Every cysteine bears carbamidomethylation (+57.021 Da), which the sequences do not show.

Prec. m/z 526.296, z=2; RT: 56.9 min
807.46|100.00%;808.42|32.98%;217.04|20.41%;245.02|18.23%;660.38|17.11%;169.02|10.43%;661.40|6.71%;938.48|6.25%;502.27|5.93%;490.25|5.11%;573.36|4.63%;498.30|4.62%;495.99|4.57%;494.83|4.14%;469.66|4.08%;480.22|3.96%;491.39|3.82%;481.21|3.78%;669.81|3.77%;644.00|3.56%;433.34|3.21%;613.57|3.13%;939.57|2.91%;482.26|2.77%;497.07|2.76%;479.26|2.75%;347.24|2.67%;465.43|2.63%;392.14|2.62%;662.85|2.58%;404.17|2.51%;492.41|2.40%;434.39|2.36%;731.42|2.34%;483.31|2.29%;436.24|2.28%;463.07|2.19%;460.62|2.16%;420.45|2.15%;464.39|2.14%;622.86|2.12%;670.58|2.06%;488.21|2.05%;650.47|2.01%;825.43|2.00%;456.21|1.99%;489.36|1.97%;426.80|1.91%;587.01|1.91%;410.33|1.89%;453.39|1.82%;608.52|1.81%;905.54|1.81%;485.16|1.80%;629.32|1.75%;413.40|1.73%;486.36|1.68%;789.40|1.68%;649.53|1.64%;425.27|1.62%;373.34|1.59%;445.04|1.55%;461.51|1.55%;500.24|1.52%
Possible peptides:
- IMFSAELLK - confident, 99%
Mods: none | Theoretical neutral mass: 1050.5784 Da | Share of listed intensity explained: 60% | Cleavages seen: 5 of 8 | Precursor neutral mass: 1050.577 Da
Identified fragments:
* 217.04 = a2
* 245.02 = b2
* 392.14 = b3
* 479.26 = b4
* 502.27 = y4
* 573.36 = y5
* 660.38 = y6
* 807.46 = y7
* 808.42 = y7 isotope
* 938.48 = y8
* 939.57 = y8 isotope

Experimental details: The sample was prepared from Trypanosoma cruzi Dm28c. The enzyme used for digestion was trypsin. Measurements were performed with LTQ Orbitrap XL ETD as the instrument. Fragment tolerance: 0.5 m/z.